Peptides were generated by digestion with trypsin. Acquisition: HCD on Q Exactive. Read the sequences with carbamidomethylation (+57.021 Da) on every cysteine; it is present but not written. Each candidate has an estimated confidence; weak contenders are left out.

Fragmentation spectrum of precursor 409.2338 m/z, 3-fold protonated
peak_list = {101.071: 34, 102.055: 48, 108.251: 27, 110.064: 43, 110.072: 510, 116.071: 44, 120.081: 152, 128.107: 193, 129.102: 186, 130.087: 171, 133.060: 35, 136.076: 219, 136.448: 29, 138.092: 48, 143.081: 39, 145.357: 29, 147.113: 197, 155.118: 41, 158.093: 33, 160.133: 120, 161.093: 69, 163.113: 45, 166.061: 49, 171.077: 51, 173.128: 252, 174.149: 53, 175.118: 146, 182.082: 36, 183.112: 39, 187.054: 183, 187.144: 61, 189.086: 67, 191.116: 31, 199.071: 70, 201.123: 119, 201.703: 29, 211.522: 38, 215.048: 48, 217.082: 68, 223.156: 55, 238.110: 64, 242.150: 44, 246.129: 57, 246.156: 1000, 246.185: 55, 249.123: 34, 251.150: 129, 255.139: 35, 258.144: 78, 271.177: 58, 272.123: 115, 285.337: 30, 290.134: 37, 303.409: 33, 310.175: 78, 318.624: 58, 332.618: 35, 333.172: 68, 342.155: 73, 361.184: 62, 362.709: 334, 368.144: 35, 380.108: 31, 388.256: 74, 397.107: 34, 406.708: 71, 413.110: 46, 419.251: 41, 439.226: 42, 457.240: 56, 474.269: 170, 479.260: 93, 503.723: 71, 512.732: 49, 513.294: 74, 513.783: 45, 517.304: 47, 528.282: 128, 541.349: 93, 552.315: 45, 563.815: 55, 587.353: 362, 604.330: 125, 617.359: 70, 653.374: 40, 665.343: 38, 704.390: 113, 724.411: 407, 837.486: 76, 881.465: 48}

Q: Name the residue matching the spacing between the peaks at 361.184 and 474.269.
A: The distance between the peaks is 113.085, which fits the residue mass of leucine or isoleucine (L/I), 113.084.

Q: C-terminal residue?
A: R = arginine.

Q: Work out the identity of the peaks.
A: 175.12: y1+ +R; 246.16: y2+ +A; 361.18: y3+ +D; 474.27: y4+ +I; 587.35: y5+ +L; 724.41: y6+ +H; 362.71: y6++; 837.49: y7+ +I; 419.25: y7++; 513.29: y9++ +ST; 563.82: y10++ +T; 201.12: b2+ +VT; 158.09: y1-NH3+; 457.24: y4-NH3+; 183.11: b2-H2O+; 173.13: a2+; 161.09: int TS-CO; 171.08: int TS-H2O; 189.09: int TS; 223.16: int IH-CO; 251.15: int IH; 272.12: int TST-H2O; 290.13: int TST; 479.26: int HLID; 110.07: immonium H

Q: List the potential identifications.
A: VTSTIHLIDAR
Match confidence: confident, 99%

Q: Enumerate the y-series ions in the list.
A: y1, y2, y3, y4, y5, y6, y7, y9 and y10.

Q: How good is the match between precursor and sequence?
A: Error -2.5 ppm vs. calculated m/z 409.2348.

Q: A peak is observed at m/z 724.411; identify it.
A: The ion y6+ accounts for m/z 724.411: the last 6 residues (HLIDAR), charge 1+.

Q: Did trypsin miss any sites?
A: The peptide contains none.